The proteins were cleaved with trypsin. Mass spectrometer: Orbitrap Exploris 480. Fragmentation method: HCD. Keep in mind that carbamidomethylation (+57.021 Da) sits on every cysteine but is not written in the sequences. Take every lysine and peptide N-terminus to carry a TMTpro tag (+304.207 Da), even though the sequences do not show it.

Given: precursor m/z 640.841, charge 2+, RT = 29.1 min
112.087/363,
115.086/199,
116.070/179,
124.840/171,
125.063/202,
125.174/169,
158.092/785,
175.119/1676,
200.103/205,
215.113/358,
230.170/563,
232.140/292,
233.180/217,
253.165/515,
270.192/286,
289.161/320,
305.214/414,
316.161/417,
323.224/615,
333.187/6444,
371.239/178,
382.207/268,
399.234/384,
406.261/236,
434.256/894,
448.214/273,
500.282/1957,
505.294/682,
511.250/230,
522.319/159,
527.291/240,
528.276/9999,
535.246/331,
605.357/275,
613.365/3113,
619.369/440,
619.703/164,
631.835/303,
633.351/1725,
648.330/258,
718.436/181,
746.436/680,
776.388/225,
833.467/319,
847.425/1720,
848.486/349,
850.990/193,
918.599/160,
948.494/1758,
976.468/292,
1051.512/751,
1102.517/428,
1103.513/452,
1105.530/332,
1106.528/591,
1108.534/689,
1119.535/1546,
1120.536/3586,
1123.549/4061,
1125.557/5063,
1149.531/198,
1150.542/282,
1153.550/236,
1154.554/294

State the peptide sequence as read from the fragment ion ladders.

Converting the precursor at m/z 640.841 (2+) to neutral mass gives 1279.667 Da.

y series | from C-terminus | start H2O + H+ (19.018):
y1 175.119: +156.101 = R
y2 232.140: +57.021 = G
y3 333.187: +101.047 = T
y4 448.214: +115.027 = D
y5 535.246: +87.032 = S
y6 648.330: +113.084 = L/I
y7 776.388: +128.058 = Q
y8 847.425: +71.037 = A
From the final y ion to the full peptide (MH+): 433.25 = E with the terminal +304.21

b-ion series, N-terminus onward, starting at 1.007 (a proton):
b1 434.256: +433.249 = E with the terminal +304.21
b2 505.294: +71.038 = A
b3 633.351: +128.057 = Q
b4 746.436: +113.085 = L/I
b5 833.467: +87.031 = S
b6 948.494: +115.027 = D
Mass difference, last b ion to MH+ minus H2O: 314.17 = an unread stretch

This spectrum was matched to EAQISDTGR, which has a computed mass of 1279.669 Da. The mass differences alone cannot distinguish L from I.

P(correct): 99%
Interpreted peaks: Imm-R-NH3 at 112.087; y1-NH3 at 158.092; y1 at 175.119; y2-NH3 at 215.113; y2 at 232.140; whole tag at 305.214; y3-NH3 at 316.161; y3 at 333.187; a1 at 406.261; b1 at 434.256; y4 at 448.214; b2 at 505.294; y5 at 535.246; a3 at 605.357; p-H2O^2 at 631.835; b3 at 633.351; y6 at 648.330; a4 at 718.436; b4 at 746.436; y7 at 776.388; b5 at 833.467; y8 at 847.425; b6 at 948.494